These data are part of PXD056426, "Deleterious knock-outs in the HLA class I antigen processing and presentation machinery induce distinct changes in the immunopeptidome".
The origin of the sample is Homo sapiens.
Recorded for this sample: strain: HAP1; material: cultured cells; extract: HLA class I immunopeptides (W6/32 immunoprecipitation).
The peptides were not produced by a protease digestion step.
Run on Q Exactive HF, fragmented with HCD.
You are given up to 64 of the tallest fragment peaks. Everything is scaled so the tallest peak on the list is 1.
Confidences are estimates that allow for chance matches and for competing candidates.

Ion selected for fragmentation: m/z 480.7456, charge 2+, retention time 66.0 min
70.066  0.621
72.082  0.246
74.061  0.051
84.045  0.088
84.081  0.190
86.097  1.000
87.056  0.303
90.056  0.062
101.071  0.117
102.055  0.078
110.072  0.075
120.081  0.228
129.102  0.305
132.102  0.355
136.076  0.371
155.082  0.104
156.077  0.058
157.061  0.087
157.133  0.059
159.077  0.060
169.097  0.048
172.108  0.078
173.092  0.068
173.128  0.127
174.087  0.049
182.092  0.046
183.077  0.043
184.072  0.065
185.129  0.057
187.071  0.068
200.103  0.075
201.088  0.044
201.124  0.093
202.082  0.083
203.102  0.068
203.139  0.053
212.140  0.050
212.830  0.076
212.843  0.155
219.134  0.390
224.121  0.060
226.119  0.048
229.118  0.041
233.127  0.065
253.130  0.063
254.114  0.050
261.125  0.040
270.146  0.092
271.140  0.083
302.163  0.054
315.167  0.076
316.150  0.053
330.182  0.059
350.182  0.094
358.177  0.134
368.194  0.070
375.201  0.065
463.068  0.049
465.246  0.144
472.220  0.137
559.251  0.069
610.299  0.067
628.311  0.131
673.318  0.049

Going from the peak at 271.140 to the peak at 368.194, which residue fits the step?
Gap of 97.054 observed, consistent with residue mass 97.053 for proline (P).

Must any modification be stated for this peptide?
None to report.

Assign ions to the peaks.
P immonium 70.066
Q-17 immonium 84.045
L/I immonium 86.097
N immonium 87.056
a1 101.071
y1 132.102
Y immonium 136.076
int. AP 169.097
a2 172.108
int. NS-28 174.087
b2-18 182.092
b2-17 183.077
int. NS-18 184.072
b2 200.103
y2-18 201.124
int. NS 202.082
y2 219.134
int. PY-28 233.127
b3-18 253.130
b3-17 254.114
int. PY 261.125
b3 271.140
y3-18 315.167
y3-17 316.150
b4-18 350.182
int. PPY 358.177
b4 368.194
b5 465.246
int. PPYN 472.220
int. PPYNS 559.251
b6-18 610.299
b6 628.311
y6-17 673.318

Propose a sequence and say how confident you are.
- QAAPPYNSL	0.99

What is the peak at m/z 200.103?
The peak at m/z 200.103 comes from b2, that is, the first 2 residues (QA), charge 1+.

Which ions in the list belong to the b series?
b2, b3, b4, b5 and b6.

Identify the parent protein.
Ataxin-7-like protein 1 (ATXN7L1, Q9ULK2), residues 690 to 698.